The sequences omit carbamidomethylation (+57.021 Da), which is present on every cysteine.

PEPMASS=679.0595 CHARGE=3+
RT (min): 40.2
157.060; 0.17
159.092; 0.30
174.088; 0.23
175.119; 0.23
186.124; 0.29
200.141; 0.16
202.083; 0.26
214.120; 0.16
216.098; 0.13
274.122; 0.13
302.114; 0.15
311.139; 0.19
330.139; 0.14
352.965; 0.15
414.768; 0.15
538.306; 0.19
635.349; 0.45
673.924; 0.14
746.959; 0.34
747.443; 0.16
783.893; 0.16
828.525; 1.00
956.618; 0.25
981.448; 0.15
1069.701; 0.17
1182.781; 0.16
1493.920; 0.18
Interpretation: NSQNVFYILKPIGSITLK (strong)
Mods: none; Mass error: +2.6 ppm; Bond coverage: 7 of 17; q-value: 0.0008; Neutral mass: 2034.157 Da
Marked peaks: a2+ at 174.09, int NV-CO at 186.12, b2+ at 202.08, int NV at 214.12, int SQ at 216.10, int FY at 311.14, b3+ at 330.14, y8++ at 414.77, y13++ at 746.96, y8+ at 828.53, y9+ at 956.62, y10+ at 1069.70, y11+ at 1182.78

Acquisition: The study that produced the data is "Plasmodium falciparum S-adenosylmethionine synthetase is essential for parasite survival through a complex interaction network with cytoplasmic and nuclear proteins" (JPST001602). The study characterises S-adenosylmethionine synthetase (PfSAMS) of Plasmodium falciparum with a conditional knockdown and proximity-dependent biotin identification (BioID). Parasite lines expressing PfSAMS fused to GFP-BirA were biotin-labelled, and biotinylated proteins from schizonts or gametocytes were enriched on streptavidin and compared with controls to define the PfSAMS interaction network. Sample conditions: organism: Plasmodium falciparum; strain: NF54; extract: streptavidin pull-down of biotinylated proteins; method: nanoLC-MS/MS Orbitrap Exploris 480 DDA positive mode. The peptides result from digestion with trypsin. The fragmentation method was HCD.